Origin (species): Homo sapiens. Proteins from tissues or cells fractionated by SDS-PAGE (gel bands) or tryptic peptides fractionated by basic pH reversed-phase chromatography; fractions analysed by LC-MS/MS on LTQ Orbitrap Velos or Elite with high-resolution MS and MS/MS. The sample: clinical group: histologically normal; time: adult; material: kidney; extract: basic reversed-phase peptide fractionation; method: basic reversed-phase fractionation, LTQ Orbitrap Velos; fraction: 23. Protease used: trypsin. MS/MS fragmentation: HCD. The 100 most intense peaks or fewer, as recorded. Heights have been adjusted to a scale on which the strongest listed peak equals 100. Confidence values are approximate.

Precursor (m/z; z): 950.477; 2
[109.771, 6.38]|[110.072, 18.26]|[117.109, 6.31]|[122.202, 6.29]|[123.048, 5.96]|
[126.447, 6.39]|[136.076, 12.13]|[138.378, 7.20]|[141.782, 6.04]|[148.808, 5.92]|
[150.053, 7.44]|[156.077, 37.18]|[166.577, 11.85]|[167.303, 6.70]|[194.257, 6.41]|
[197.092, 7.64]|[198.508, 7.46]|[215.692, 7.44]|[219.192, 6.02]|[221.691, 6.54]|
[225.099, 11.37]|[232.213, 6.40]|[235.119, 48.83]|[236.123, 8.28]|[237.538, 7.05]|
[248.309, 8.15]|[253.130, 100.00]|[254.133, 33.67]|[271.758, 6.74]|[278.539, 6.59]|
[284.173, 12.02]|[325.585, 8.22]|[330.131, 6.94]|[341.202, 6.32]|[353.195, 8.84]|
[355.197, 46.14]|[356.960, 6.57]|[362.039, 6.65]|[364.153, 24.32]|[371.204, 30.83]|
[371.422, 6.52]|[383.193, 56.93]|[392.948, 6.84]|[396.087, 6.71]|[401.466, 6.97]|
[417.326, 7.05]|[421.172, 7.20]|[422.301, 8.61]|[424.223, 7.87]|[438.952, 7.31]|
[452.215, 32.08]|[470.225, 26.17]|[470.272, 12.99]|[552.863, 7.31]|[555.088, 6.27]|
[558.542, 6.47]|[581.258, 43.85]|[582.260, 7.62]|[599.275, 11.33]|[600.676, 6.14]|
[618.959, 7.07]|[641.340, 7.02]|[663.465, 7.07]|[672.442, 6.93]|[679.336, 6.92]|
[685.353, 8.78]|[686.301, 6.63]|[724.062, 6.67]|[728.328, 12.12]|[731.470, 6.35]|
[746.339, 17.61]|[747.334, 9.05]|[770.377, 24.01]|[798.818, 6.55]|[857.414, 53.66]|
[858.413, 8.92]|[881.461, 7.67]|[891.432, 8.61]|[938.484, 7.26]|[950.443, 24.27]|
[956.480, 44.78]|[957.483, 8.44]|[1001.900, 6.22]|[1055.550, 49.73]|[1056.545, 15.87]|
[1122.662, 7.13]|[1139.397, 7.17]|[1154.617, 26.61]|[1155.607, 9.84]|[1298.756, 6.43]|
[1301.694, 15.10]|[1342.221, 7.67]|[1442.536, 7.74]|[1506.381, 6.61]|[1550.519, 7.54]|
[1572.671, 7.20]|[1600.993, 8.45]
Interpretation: (-17.03)-QGTLSEFVVVSGNEVSHK
Confidence: very high
Bond coverage: 11 of 17; Source protein: NAD(P)H oxidoreductase RTN4IP1, mitochondrial (RTN4IP1, Q8WWV3); Measured neutral mass: 1898.939 Da; Residues whose order the peaks leave open: Q1-L4, G12-E14, H17-K18
Assigned peaks:
y2 +HK: 284.173
y3 +S: 371.204
y4 +V: 470.272
y7 +GNE: 770.377
y8 +S: 857.414
y9 +V: 956.480
y10 +V: 1055.550
y11 +V: 1154.617
y12 +F: 1301.694
b4: 383.193
b5 +S: 470.225
b6 +E: 599.275
b7 +F: 746.339
y3-H2O: 353.195
b5-H2O: 452.215
b6-H2O: 581.258
b7-H2O: 728.328
a4: 355.197
internal SH: 225.099
internal SEF: 364.153
Imm-H: 110.072
b6-H2O iso1: 582.260
y8 iso1: 858.413
y9 iso1: 957.483
y10 iso1: 1056.545